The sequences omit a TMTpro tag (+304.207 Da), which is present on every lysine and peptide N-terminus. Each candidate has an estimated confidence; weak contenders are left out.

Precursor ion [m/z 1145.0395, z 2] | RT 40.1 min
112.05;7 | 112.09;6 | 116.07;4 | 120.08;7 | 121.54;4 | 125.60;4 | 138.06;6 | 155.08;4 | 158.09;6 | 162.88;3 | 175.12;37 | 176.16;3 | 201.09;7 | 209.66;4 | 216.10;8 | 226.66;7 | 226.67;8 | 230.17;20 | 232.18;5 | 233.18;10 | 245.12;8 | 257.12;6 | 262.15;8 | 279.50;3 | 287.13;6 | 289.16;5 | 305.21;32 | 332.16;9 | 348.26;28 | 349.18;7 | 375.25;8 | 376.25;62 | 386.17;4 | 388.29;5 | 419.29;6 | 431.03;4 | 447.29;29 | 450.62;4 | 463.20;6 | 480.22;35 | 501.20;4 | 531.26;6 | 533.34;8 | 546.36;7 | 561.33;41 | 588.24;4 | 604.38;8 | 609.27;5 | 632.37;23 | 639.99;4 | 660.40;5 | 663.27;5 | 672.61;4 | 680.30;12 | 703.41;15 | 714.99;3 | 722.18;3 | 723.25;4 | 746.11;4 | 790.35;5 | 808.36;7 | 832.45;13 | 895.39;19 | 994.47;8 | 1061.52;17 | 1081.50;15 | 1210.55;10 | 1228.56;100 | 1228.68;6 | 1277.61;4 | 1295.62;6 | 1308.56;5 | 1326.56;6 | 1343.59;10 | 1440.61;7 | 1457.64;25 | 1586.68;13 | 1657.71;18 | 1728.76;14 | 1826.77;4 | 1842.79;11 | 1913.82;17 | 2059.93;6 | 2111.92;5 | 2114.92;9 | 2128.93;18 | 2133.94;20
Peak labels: y1 +R 175.12, y2 +S 262.15, y3 +S 349.18, y4 +M 480.22, y5 +E 609.27, y6 +A 680.30, y7 +Q 808.36, y8 +S 895.39, y9 +V 994.47, y10 +S 1081.50, y11 +F 1228.56, y12 +D 1343.59, y13 +N 1457.64, y14 +E 1586.68, y15 +A 1657.71, y16 +A 1728.76, y17 +N 1842.79, y18 +A 1913.82, b1 +A 376.25, b2 +A 447.29, b3 +N 561.33, b4 +A 632.37, b5 +A 703.41, b6 +E 832.45, b8 +ND 1061.52, b10 +FS 1295.62, y1-NH3 158.09, y2-NH3 245.12, y3-NH3 332.16, y4-NH3 463.20, y6-NH3 663.27, y7-H2O 790.35, y11-H2O 1210.55, y12-NH3 1326.56, y13-NH3 1440.61, b10-H2O 1277.61, a1 348.26, a2 419.29, a3 533.34, a4 604.38, internal AE 201.09, internal SQ 216.10, internal ANA 257.12, internal SQA 287.13, internal NAAE 386.17, Imm-R-NH3 112.09, Imm-F 120.08, tag ion 305.21
Best candidate: AANAAENDFSVSQAEMSSR (99%)
Modifications: only the fixed ones
Chemical formula: C87[13C]7H150N26[15N]2O36S
Monoisotopic mass: 2288.0664 Da
Precursor error: -0.8 ppm
Explained intensity: 76%
Bonds covered: 18 of 18
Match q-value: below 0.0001
Protein match: ATP-binding cassette sub-family F member 1 (ABCF1, Q8NE71)
Protein positions: 276-294
Protein's organism: Homo sapiens
Observed mass: 2288.064 Da

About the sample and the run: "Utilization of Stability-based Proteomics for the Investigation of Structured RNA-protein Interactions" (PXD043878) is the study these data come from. The sample was sourced from Homo sapiens. Experimental condition: strain: LNCaP; material: nuclear lysate. The proteins underwent trypsin digestion. Acquired on Orbitrap Exploris 480 with HCD.